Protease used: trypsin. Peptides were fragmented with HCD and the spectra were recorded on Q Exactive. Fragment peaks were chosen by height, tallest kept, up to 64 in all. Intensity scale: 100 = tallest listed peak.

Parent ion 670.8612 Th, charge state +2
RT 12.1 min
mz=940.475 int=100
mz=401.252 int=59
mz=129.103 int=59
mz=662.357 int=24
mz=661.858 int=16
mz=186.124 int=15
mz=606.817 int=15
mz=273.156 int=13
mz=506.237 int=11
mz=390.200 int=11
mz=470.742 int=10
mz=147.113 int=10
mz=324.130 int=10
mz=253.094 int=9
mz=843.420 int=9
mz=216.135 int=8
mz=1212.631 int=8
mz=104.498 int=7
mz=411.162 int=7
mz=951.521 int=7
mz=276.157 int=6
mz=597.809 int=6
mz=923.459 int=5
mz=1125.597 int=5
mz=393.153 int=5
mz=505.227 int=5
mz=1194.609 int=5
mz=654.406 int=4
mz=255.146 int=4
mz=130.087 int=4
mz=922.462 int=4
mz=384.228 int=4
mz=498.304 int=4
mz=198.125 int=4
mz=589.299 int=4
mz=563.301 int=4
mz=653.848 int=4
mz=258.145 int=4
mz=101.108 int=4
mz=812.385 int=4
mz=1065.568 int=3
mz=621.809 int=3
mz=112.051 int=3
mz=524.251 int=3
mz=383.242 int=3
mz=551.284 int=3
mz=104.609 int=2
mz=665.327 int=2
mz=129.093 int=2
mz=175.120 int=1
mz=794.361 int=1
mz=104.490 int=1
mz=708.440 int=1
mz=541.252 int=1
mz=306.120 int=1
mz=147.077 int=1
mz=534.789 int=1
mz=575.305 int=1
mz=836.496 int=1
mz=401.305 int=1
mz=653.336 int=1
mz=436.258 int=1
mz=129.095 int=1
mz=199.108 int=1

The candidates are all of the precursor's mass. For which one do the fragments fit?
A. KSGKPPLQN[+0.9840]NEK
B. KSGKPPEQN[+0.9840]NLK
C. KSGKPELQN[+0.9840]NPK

Option A. b and y ions with a match: 22 for A, 15 for B and 15 for C.

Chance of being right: 99%
Labelled peaks:
mz,ion
147.11,y1+
276.16,y2+
390.20,y3+
505.23,y4+
843.42,y7+
940.48,y8+
470.74,y8++
534.79,y9++
1125.60,y10+
563.30,y10++
1212.63,y11+
606.82,y11++
216.14,b2+
273.16,b3+
401.25,b4+
498.30,b5+
708.44,b7+
836.50,b8+
951.52,b9+
1065.57,b10+
1194.61,b11+
597.81,b11++
129.10,y1-H2O+
130.09,y1-NH3+
258.15,y2-H2O+
922.46,y8-H2O+
923.46,y8-NH3+
198.13,b2-H2O+
199.11,b2-NH3+
255.15,b3-H2O+
383.24,b4-H2O+
384.23,b4-NH3+
589.30,b11-NH3++
101.11,a1+
661.86,prec-H2O++
662.36,prec-NH3++
186.12,int. GK
436.26,int. PPLQ
551.28,int. PPLQN[+0.9840]
665.33,int. PPLQN[+0.9840]N